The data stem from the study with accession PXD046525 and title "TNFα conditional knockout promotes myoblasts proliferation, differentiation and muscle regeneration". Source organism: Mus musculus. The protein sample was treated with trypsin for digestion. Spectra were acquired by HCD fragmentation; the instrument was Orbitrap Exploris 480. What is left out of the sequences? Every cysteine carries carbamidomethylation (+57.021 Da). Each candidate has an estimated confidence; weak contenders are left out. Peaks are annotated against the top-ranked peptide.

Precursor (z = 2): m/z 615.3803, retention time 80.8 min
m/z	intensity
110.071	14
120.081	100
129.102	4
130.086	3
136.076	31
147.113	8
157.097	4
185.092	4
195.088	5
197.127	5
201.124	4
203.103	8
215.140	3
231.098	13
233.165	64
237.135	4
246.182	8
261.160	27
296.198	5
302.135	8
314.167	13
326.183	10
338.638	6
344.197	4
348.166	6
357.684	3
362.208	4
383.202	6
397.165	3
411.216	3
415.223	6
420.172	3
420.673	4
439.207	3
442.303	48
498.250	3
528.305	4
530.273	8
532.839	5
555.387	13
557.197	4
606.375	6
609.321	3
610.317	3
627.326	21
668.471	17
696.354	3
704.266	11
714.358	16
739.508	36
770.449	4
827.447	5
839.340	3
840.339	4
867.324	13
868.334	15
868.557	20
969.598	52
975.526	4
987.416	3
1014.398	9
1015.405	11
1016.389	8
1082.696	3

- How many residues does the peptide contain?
  Peptide length = 11 residues.

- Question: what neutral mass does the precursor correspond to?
  Neutral mass = 2 × (m/z − 1.00728) = 1228.746 Da.

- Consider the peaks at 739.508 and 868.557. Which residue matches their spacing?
  The match is glutamate (E): gap 129.049, residue mass 129.043.

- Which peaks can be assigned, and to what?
  * 147.113 = y1
* 246.182 = y2
* 442.303 = y4
* 555.387 = y5
* 668.471 = y6
* 739.508 = y7
* 868.557 = y8
* 969.598 = y9
* 261.160 = b2
* 362.208 = b3
* 129.102 = y1-H2O
* 130.086 = y1-NH3
* 532.839 = y10-H2O++
* 344.197 = b3-H2O
* 770.449 = b7-H2O
* 233.165 = a2
* 606.375 = precursor-H2O++
* 197.127 = int. PV
* 203.103 = int. TE-CO
* 215.140 = int. LT
* 231.098 = int. TE
* 296.198 = int. PVV
* 302.135 = int. TEA
* 415.223 = int. LTEA
* 120.081 = imm F

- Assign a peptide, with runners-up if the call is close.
  FLTEALLPVVK - 0.99